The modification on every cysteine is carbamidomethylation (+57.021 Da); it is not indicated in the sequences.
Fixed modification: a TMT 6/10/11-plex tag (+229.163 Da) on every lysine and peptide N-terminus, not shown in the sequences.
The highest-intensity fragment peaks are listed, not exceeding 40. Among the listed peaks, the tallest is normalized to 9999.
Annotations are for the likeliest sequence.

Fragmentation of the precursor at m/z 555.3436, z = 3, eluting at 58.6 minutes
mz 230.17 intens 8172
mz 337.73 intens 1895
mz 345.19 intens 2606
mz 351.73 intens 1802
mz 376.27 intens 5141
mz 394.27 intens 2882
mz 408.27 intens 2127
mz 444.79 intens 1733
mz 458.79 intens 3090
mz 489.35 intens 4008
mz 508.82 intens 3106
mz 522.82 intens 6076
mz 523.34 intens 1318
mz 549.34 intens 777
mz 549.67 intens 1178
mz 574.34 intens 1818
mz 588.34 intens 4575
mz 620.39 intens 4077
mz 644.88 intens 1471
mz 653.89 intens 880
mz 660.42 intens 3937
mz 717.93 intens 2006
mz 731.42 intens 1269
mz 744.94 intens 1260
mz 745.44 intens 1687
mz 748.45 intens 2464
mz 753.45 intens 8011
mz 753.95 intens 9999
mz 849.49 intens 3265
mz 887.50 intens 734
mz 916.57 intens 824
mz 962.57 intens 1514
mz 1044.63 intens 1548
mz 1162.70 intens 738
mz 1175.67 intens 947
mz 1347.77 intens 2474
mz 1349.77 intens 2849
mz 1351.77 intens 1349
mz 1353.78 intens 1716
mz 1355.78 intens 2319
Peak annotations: 230.17 whole tag; 522.82 b5²⁺; 376.27 y1; 588.34 b6²⁺; 620.39 y3; 489.35 y2; 660.42 y7²⁺; 849.49 y5; 458.79 b4²⁺; 345.19 b1; 748.45 y4; 408.27 b3²⁺; 351.73 b2²⁺; 1044.63 b5; 962.57 y6; 644.88 b7²⁺; 731.42 y4-NH3; 549.67 prec-NH3³⁺; 1175.67 b6; 916.57 b4; 549.34 prec-H2O³⁺
Leading candidate: DKLTQMLK
ID confidence: 99%
Modified residues: only the fixed ones | Elemental formula: C66[13C]12H137N14[15N]3O19S | Calculated mass: 1663.0311 Da | Mass error: -13.3 ppm | Explained intensity: 56% | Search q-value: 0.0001 | Species: Mus musculus

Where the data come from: The sample was sourced from Mus musculus. Conditions of this sample: run type: fraction series; material: striatum; mixed conditions: vehicle + L-dopa and sitagliptin + L-dopa; fraction: fraction 01. The digest was prepared with trypsin. Peptides were fragmented with HCD and the spectra were recorded on Orbitrap Exploris 240.